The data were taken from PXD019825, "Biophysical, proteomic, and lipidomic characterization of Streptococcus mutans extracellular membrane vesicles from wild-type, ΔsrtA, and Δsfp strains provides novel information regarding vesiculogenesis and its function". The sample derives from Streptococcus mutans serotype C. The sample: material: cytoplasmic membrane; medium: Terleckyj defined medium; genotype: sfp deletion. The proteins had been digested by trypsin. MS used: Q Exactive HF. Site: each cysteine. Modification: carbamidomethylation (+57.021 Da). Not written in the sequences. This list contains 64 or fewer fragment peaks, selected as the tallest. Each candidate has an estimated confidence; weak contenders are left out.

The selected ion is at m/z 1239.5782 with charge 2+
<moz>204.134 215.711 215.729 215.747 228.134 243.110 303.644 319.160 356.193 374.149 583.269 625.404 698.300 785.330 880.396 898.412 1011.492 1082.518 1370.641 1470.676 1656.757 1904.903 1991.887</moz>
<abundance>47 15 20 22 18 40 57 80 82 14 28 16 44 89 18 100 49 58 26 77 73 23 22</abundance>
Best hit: LNQMSTFWTESAAILSDTYN(+0.98)GK, 99%
Molecular formula: C109H164N26O38S; Theoretical neutral mass: 2477.1421 Da; Precursor mass error: -0.1 ppm; Share of listed intensity explained: 85%; Bond coverage: 14 of 21; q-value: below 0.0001; Protein: Maltose/maltodextrin ABC transporter, sugar-binding protein MalX (malX, Q8DT28); Position in protein: 373-394; Observed mass: 2477.142 Da
Identified fragments:
y2: 204.134
b2: 228.134
internal-NQ: 243.110
y3: 319.160
b3: 356.193
internal-NQM: 374.149
y5: 583.269
y6: 698.300
y7: 785.330
y8-H2O: 880.396
y8: 898.412
y9: 1011.492
y10: 1082.518
y14: 1470.676
y15: 1656.757
y17: 1904.903
y18: 1991.887